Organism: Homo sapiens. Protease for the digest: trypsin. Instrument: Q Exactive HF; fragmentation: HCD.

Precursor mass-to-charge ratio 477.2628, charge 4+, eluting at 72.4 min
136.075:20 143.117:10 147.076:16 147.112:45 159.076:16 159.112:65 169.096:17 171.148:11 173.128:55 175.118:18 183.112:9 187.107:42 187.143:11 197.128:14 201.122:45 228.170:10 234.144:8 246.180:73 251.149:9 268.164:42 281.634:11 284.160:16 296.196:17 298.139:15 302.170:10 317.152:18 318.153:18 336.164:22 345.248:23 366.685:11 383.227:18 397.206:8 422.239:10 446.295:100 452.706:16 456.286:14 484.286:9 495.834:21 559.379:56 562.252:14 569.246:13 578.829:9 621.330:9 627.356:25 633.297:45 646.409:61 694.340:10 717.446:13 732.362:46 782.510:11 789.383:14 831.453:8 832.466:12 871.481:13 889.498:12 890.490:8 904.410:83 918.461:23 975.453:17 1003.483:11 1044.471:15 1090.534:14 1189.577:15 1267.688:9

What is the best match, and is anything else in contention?
VSVPTHPEAVGDASLTVVK 99%

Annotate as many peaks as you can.
147.112	y1
246.180	y2
345.248	y3
173.128	y3++
446.295	y4
559.379	y5
646.409	y6
717.446	y7
832.466	y8
889.498	y9
187.107	b2
383.227	b4
621.330	b6
918.461	b9
1189.577	b12
228.170	y2-H2O
871.481	y9-H2O
1267.688	y13-H2O
169.096	b2-H2O
268.164	b3-H2O
159.112	a2
159.076	internal AS
183.112	internal SL-H2O
197.128	internal VP
201.122	internal SL
284.160	internal SVP
298.139	internal PEA
302.170	internal SLT
318.153	internal PTH-H2O
336.164	internal PTH
397.206	internal PEAV
633.297	internal PTHPEA

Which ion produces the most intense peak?
m/z 446.295 corresponds to y4, i.e. the last 4 residues (TVVK), charge 1+.

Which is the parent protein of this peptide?
Versican core protein (VCAN, P13611), residues 101 to 119.

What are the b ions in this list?
b2, b4, b6, b9 and b12.